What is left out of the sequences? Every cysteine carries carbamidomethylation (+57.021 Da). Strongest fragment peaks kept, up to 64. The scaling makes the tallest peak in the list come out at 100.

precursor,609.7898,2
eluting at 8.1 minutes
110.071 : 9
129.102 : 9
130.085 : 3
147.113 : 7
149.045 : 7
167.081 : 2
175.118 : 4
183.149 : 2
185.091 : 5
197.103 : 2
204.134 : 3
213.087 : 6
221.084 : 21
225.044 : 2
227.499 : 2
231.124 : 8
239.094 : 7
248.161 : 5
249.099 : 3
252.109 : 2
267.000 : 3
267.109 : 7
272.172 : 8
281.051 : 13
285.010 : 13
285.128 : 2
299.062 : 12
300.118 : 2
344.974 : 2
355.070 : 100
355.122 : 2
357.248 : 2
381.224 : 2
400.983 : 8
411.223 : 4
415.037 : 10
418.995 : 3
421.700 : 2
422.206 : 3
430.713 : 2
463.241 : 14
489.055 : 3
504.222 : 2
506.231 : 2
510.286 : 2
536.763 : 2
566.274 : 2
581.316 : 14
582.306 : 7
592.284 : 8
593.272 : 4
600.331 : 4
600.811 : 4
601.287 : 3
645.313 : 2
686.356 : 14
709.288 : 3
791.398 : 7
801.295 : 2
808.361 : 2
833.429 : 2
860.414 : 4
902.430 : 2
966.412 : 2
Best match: (+26.02)-EGSQGSHVYTK [outside chance, 35%]
Measured neutral mass: 1217.565 Da
Annotated peaks:
129.10,y1-H2O
110.07,imm H
147.11,y1
791.40,y7
213.09,b2
185.09,a2
248.16,y2
411.22,y3
709.29,b7
130.09,y1-NH3
808.36,b8
300.12,b3
902.43,y8-NH3
510.29,y4

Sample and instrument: The sample was prepared from Bos taurus. The sample: strain: Holstein; material: rumen epithelium. Protease for the digest: trypsin. The spectra come from Q Exactive HF, and fragmentation was by HCD.